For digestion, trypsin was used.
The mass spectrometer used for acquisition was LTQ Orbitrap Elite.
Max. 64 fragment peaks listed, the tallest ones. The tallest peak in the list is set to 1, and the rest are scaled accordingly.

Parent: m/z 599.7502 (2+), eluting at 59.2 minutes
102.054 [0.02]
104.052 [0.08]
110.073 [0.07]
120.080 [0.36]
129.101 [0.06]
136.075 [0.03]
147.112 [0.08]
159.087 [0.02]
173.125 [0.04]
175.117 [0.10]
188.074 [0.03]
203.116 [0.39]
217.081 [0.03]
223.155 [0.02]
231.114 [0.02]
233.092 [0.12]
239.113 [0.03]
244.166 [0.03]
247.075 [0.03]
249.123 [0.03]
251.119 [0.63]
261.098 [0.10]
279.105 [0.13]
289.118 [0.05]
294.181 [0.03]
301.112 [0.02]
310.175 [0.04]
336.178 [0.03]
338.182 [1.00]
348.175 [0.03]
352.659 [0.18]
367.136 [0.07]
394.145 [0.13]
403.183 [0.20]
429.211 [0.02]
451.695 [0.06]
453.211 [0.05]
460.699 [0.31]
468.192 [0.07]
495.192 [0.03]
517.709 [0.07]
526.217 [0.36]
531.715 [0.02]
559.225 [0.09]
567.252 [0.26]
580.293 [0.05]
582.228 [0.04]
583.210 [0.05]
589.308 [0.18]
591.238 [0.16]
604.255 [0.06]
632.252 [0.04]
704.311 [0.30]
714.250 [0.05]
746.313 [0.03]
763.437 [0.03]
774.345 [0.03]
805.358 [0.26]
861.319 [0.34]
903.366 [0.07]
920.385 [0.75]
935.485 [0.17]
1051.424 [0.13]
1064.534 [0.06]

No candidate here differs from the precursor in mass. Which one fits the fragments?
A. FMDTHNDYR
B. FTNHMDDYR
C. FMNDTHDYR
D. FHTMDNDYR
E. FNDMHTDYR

A, namely FMDTHNDYR. Matches among the b and y ions: 16 for A, 7 for B, 8 for C, 8 for D and 6 for E.

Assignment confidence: secure
Ion assignments: 104.052 is immonium M, 110.073 is immonium H, 120.080 is immonium F, 136.075 is immonium Y, 175.117 is y1, 217.081 is internal DT, 239.113 is internal TH, 247.075 is internal MD, 251.119 is a2, 338.182 is y2, 352.659 is y5++, 367.136 is internal HND, 394.145 is b3, 403.183 is y6++, 451.695 is y7-H2O++, 453.211 is y3, 460.699 is y7++, 495.192 is b4, 526.217 is y8++, 567.252 is y4, 591.238 is parent-NH3++, 604.255 is a5, 632.252 is b5, 704.311 is y5, 805.358 is y6, 861.319 is b7, 903.366 is y7-NH3, 920.385 is y7, 1051.424 is y8